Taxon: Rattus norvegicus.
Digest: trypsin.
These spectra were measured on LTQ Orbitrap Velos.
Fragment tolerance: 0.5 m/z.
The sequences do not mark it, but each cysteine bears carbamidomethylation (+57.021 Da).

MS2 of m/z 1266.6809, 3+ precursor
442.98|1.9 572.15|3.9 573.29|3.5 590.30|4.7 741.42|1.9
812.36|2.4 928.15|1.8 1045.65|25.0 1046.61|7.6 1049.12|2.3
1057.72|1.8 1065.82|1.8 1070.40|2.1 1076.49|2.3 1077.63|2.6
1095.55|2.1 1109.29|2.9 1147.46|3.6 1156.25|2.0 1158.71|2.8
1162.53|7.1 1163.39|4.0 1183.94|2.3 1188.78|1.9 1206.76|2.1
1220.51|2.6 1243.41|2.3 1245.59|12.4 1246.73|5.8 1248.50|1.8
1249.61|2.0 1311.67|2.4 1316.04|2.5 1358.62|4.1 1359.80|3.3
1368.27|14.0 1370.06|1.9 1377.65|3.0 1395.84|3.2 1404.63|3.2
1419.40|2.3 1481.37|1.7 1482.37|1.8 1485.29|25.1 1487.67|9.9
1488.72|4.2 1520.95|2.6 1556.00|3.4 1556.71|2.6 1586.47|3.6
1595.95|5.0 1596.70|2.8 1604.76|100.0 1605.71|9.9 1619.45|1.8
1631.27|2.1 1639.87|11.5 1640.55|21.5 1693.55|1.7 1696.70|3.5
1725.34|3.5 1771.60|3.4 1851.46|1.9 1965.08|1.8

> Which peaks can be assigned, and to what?
1045.65 y10 | 1158.71 y11 | 1245.59 y12 | 1358.62 y13 | 1487.67 y14 | 1162.53 y22++ | 1316.04 y25++ | 1485.29 y28++ | 1520.95 y29++ | 1604.76 y31++ | 1070.40 y31+++ | 1640.55 y32++ | 1696.70 y33++ | 1725.34 y34++ | 590.30 b6 | 1220.51 b24++ | 1639.87 b32++ | 572.15 b6-H2O | 812.36 b9-NH3 | 1249.61 b13-NH3 | 1311.67 b26-H2O++ | 1368.27 b27-H2O++ | 1046.61 y10 isotope | 1246.73 y12 isotope | 1359.80 y13 isotope | 1488.72 y14 isotope

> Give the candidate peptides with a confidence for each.
- NSFGLAPAAPLQVHAPLSPNQTVEISLPLNTVGSVMK, near certain

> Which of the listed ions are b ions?
b6, b24 and b32.

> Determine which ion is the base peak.
Assignment for m/z 1604.76: y31++, i.e. the last 31 residues (PAAPLQVHAPLSPNQTVEISLPLNTVGSVMK), charge 2+.

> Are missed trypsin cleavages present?
No.

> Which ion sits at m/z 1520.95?
m/z 1520.95 corresponds to y29++, i.e. the last 29 residues (APLQVHAPLSPNQTVEISLPLNTVGSVMK), charge 2+.